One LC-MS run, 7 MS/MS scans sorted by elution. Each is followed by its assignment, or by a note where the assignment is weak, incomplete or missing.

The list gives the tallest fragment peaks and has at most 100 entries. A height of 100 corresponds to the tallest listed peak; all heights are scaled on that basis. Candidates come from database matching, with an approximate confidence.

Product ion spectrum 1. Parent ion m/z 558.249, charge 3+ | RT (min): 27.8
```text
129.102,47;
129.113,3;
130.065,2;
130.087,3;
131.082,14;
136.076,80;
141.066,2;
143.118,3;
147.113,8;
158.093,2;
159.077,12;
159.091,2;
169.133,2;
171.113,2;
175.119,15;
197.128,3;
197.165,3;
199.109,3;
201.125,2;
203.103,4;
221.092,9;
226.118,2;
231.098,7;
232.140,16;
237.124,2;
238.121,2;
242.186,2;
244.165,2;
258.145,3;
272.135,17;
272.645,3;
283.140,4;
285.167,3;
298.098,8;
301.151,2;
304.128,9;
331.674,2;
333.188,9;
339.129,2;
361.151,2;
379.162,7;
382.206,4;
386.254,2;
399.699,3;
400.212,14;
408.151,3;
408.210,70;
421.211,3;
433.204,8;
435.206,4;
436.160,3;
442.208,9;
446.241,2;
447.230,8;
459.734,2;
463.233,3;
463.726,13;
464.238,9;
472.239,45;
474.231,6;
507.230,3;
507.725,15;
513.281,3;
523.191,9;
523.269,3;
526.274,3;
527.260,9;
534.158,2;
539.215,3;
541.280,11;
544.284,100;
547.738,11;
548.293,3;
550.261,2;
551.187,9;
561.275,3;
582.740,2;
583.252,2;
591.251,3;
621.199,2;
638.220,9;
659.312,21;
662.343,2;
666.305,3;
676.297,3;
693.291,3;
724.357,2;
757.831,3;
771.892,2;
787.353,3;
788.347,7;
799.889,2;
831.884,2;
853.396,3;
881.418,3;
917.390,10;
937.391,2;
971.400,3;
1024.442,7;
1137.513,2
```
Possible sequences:
  GTYGLSC[Trioxidation]QRDPNTGR: 90%
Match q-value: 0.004 | Taxon: Homo sapiens | Residues whose order the peaks leave open: G1-T2
Peaks accounted for: y_1 = 175.119 | y_2 = 232.140 | y_3 = 333.188 | y_4 = 447.230 | y_5 = 544.284 | y_5(2+) = 272.645 | y_6 = 659.312 | y_7(2+) = 408.210 | y_8(2+) = 472.239 | y_9(2+) = 547.738 | y_10(2+) = 591.251 | y_12(2+) = 676.297 | y_13(2+) = 757.831 | b_2 = 159.077 | b_4 = 379.162 | b_9(2+) = 507.725 | y_1-17 = 158.093 | y_5-18 = 526.274 | y_5-17 = 527.260 | y_7-17(2+) = 399.699 | y_8-18(2+) = 463.233 | y_8-17(2+) = 463.726 | y_10-17(2+) = 582.740 | b_2-18 = 141.066 | b_3-18 = 304.128 | b_4-18 = 361.151 | b_5-18 = 474.231 | a_2 = 131.082 | GL-28 internal = 143.118 | GL internal = 171.113 | LS internal = 201.125 | YG internal = 221.092 | GLS internal = 258.145 | RD internal = 272.135 | QR internal = 285.167 | YGLS internal = 421.211 | C[Trioxidation]QR internal = 436.160 | SC[Trioxidation]QR internal = 523.191 | C[Trioxidation]QRD internal = 551.187 | imm R = 129.113 | imm Y = 136.076

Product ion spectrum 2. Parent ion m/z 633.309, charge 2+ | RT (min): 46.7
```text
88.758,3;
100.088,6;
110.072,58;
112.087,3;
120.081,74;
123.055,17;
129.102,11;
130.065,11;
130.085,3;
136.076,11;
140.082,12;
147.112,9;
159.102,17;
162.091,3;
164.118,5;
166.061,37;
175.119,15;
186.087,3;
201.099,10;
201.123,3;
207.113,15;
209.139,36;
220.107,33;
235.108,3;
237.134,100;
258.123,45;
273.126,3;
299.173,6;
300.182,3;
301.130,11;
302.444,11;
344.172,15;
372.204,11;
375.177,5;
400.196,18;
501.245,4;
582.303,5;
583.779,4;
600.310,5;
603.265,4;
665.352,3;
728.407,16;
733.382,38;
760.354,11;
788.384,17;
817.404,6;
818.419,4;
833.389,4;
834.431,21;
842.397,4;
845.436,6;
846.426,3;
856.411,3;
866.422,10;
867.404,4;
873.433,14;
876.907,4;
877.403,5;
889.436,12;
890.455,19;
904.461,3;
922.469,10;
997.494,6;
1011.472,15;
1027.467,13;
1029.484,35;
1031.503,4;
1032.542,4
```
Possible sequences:
  VHYTVC[Carbamidomethyl]IW[Dioxidation]R: 90%
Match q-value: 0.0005 | Residues whose order the peaks leave open: none
Peaks accounted for: y_1 = 175.119 | y_6 = 866.422 | y_7 = 1029.484 | y_8(2+) = 583.779 | b_2 = 237.134 | b_3 = 400.196 | b_4 = 501.245 | b_5 = 600.310 | b_6 = 760.354 | b_7 = 873.433 | y_2-18 = 375.177 | y_7-18 = 1011.472 | b_5-18 = 582.303 | a_2 = 209.139 | a_3 = 372.204 | a_7 = 845.436 | imm H = 110.072 | imm R-17 = 112.087 | imm Y = 136.076

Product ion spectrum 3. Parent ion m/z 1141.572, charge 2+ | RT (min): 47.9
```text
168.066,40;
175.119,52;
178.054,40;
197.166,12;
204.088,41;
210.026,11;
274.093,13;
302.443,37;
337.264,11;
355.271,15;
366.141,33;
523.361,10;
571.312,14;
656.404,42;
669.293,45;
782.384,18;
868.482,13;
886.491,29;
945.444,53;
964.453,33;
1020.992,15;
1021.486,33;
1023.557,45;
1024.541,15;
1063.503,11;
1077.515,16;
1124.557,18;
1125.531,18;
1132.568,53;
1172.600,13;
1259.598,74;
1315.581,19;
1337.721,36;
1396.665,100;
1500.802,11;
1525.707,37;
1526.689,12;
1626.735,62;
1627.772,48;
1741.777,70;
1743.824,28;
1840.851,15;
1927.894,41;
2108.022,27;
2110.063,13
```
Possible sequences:
  KLISVDTEHSNIYLQN[Ammonia-loss]GPDR: 40%
  KLISVDTEHSNIYLQ[Ammonia-loss]NGPDR: 30%
These differ only in where the modification sits.
Peaks accounted for (first sequence): y_1 = 175.119 | y_6 = 669.293 | y_7 = 782.384 | y_8 = 945.444 | y_11 = 1259.598 | y_12 = 1396.665 | y_13 = 1525.707 | y_14 = 1626.735 | y_15 = 1741.777 | y_16 = 1840.851 | y_17 = 1927.894 | y_17(2+) = 964.453 | y_18(2+) = 1020.992 | y_19(2+) = 1077.515 | b_3 = 355.271 | b_6 = 656.404 | b_8 = 886.491 | b_9 = 1023.557 | b_12 = 1337.721 | b_19 = 2108.022 | b_3-18 = 337.264 | b_5-18 = 523.361 | b_8-18 = 868.482 | p-18(2+) = 1132.568 | y_18(2+)+i = 1021.486

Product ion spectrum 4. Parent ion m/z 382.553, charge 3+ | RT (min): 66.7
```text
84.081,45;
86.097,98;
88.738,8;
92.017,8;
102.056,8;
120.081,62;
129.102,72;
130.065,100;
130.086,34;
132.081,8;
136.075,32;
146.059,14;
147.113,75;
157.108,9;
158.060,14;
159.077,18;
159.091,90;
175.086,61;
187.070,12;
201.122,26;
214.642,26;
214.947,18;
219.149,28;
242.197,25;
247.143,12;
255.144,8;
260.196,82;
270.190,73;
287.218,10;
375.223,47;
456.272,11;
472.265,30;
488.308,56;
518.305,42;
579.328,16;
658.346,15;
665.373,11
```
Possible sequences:
  TTNLDIIDLK: 85%
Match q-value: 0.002 | Taxon: Homo sapiens | Specificity: one end was not made by the enzyme | Residues whose order the peaks leave open: T1-I6
Peaks accounted for: y_1 = 147.113 | y_2 = 260.196 | y_3 = 375.223 | y_4 = 488.308 | b_6 = 658.346 | y_1-18 = 129.102 | y_1-17 = 130.086 | imm K-17 = 84.081 | imm L/I = 86.097

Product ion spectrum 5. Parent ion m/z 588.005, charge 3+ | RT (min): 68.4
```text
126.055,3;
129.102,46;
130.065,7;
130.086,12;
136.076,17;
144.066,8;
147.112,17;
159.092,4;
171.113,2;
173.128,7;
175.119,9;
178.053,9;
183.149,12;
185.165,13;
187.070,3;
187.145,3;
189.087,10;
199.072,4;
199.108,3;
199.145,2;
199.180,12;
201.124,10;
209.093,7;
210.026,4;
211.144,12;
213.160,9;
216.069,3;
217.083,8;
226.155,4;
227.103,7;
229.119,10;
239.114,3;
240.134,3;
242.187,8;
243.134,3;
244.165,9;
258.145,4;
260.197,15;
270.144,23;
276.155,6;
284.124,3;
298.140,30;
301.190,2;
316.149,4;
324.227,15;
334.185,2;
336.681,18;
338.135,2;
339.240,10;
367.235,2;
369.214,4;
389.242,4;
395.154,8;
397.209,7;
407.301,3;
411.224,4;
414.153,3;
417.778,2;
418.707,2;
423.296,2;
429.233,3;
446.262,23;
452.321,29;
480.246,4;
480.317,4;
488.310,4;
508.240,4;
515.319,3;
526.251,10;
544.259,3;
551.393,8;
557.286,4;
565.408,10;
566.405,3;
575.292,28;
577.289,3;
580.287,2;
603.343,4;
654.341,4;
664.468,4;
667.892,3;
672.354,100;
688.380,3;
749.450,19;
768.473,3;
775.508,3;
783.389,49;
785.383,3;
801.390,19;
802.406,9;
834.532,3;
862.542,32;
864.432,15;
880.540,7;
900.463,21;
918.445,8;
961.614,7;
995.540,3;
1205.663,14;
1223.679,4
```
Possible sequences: unknown

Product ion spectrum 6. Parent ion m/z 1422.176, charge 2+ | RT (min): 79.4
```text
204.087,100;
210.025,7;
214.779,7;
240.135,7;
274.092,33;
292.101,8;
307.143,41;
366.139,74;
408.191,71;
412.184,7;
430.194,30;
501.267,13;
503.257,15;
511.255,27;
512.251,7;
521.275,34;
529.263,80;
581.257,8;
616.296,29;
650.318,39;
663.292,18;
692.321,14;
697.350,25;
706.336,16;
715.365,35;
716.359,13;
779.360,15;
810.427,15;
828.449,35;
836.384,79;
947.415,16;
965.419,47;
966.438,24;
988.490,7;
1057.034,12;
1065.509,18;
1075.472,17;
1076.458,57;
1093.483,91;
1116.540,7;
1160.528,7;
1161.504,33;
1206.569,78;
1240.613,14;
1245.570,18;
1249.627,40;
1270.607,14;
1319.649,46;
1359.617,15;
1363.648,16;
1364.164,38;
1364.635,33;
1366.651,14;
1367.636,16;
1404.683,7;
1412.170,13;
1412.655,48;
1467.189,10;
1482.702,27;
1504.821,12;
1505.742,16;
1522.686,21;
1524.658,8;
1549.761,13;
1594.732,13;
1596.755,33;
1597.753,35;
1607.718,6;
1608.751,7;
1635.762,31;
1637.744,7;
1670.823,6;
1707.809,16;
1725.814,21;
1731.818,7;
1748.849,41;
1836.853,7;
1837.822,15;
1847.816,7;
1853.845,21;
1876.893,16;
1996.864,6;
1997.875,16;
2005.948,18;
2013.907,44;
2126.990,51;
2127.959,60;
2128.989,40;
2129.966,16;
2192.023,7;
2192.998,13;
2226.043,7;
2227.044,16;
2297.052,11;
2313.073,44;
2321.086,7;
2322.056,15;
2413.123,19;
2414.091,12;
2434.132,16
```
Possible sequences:
  DGEKVSVLC[Carbamidomethyl]QENYLIQEGEEITC[Carbamidomethyl]K at M+2: 99%
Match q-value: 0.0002 | Taxon: Homo sapiens | Residues whose order the peaks leave open: G2-E3, C23-K24
Peaks accounted for: y_2 = 307.143 | y_3 = 408.191 | y_4 = 521.275 | y_5 = 650.318 | y_6 = 779.360 | y_7 = 836.384 | y_8 = 965.419 | y_9 = 1093.483 | y_10 = 1206.569 | y_11 = 1319.649 | y_12 = 1482.702 | y_13 = 1596.755 | y_14 = 1725.814 | y_15 = 1853.845 | y_16 = 2013.907 | y_17 = 2126.990 | y_18 = 2226.043 | y_19 = 2313.073 | y_21(2+) = 1270.607 | y_23(2+) = 1363.648 | b_4 = 430.194 | b_5 = 529.263 | b_6 = 616.296 | b_7 = 715.365 | b_8 = 828.449 | b_9 = 988.490 | b_10 = 1116.540 | b_11 = 1245.570 | b_12 = 1359.617 | b_13 = 1522.686 | b_14 = 1635.762 | b_15 = 1748.849 | b_16 = 1876.893 | b_17 = 2005.948 | b_19 = 2192.023 | b_20 = 2321.086 | b_21 = 2434.132 | y_4-18 = 503.257 | y_8-18 = 947.415 | y_9-18 = 1075.472 | y_9-17 = 1076.458 | y_14-18 = 1707.809 | y_15-17 = 1836.853 | y_16-17 = 1996.864 | b_4-18 = 412.184 | b_5-18 = 511.255 | b_7-18 = 697.350 | b_8-18 = 810.427 | b_15-17 = 1731.818 | a_5 = 501.267 | p-18(2+) = 1412.170 | p-17(2+) = 1412.655 | y_13+i = 1597.753 | y_16-17+i = 1997.875 | y_18+i = 2227.044

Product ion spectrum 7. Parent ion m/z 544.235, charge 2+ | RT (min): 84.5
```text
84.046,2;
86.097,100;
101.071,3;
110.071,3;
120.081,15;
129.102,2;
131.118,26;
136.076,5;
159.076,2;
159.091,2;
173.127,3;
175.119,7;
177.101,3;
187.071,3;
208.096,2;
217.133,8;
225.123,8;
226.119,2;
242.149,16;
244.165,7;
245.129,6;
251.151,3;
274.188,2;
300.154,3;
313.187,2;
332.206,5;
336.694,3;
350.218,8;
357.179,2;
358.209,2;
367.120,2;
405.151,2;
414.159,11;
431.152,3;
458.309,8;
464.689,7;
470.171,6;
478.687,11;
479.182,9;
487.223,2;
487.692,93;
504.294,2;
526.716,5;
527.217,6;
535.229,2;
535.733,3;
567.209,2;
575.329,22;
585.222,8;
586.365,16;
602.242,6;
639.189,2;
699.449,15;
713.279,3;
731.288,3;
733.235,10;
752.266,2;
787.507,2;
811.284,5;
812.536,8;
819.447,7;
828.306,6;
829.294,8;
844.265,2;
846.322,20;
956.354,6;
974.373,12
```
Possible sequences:
  LQDEDLGFL + a calcium ion in place of two protons (+37.947 Da) (site open): 90%
Taxon: Homo sapiens
Peaks accounted for: y_5 = 602.242 | y_6 = 731.288 | y_7 = 846.322 | y_8 = 974.373 | b_2 = 242.149 | b_3 = 357.179 | b_5 = 639.189 | b_6 = 752.266 | b_8 = 956.354 | y_6-18 = 713.279 | y_7-18 = 828.306 | b_2-17 = 225.123 | p-18(2+) = 535.229 | imm L/I = 86.097 | imm Q = 101.071 | imm F = 120.081 | p-18(2+)+i = 535.733

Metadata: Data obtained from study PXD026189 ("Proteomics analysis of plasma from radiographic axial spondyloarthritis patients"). Sample organism: Homo sapiens. Sample details: material: depleted plasma; time: baseline; treatment: none (pre-treatment); clinical group: axial spondyloarthritis, responder. The proteins had been digested by trypsin. The spectra were recorded on Q Exactive HF.